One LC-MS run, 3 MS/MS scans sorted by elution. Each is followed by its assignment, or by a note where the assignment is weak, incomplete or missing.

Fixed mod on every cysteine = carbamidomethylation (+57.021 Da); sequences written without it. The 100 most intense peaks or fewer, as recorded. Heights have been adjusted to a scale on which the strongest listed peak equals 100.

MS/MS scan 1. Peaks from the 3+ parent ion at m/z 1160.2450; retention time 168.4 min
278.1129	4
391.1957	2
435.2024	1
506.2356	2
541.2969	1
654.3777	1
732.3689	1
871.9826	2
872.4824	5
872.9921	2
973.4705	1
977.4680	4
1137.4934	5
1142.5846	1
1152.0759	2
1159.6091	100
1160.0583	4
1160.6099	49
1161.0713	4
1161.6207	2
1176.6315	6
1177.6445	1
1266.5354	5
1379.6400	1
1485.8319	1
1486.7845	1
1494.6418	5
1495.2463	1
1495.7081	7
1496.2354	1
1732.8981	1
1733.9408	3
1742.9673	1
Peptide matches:
#1 YNLVTSQTRIPLVQNGTVDLECGSTTNNVER	90%
Explained intensity: 16%
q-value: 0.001
Protein: Glutamate / aspartate ABC transporter-periplasmic binding protein (gltI, Q88NY2)
What each peak is: 732.3689 [y6+]; 977.4680 [y9+]; 1137.4934 [y10+]; 1266.5354 [y11+]; 1379.6400 [y12+]; 1494.6418 [y13+]; 1495.2463 [y27++]; 278.1129 [b2+]; 391.1957 [b3+]; 1176.6315 [b10+]; 1485.8319 [b13+]; 1177.6445 [b10+ 13C]

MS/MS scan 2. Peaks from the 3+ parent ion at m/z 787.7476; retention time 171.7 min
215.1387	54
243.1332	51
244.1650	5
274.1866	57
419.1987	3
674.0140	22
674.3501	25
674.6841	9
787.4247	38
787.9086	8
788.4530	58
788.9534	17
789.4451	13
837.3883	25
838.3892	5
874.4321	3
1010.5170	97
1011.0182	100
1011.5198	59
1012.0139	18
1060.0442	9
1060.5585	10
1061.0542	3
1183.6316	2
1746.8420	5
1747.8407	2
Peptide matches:
#1 EIVPFIIRPDESKPYGMDVR	60%
What each peak is: 274.1866 [y2+]; 837.3883 [y7+]; 419.1987 [y7++]; 1010.5170 [y17++]; 674.0140 [y17+++]; 1060.0442 [y18++]; 243.1332 [b2+]; 215.1387 [a2+]; 674.3501 [y17+++ 13C]; 674.6841 [y17+++ 13C2]; 838.3892 [y7+ 13C]; 1011.0182 [y17++ 13C]; 1011.5198 [y17++ 13C2]; 1012.0139 [y17++ 13C3]

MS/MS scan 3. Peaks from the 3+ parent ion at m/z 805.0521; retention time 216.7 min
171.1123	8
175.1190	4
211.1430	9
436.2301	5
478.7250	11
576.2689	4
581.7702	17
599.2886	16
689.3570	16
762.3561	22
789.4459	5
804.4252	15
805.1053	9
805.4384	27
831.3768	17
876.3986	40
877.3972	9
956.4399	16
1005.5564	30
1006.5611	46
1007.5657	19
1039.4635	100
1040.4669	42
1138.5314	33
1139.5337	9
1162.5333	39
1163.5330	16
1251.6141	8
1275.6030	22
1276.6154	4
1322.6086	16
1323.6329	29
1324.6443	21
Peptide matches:
#1 KDAQSDVSPYALVYNYYFNR	90%
Explained intensity: 55%
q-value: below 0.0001
Protein: LPS-assembly protein LptD (lptD, A5VXJ8)
What each peak is: 175.1190 [y1+]; 436.2301 [y3+]; 599.2886 [y4+]; 762.3561 [y5+]; 876.3986 [y6+]; 1039.4635 [y7+]; 1138.5314 [y8+]; 1251.6141 [y9+]; 831.3768 [b8+]; 1162.5333 [b11+]; 581.7702 [b11++]; 877.3972 [y6+ 13C]; 1040.4669 [y7+ 13C]; 1139.5337 [y8+ 13C]; 1163.5330 [b11+ 13C]

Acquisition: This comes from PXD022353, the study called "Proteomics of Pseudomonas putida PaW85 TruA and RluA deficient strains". Sample species: Pseudomonas putida KT2440. Sample conditions: strain: PaW85 (KT2440 isogenic); material: whole cells; genotype: rluA deletion; medium: M9 glucose + casamino acids; time: mid-log phase. Digest: trypsin. MS used: LTQ Orbitrap XL.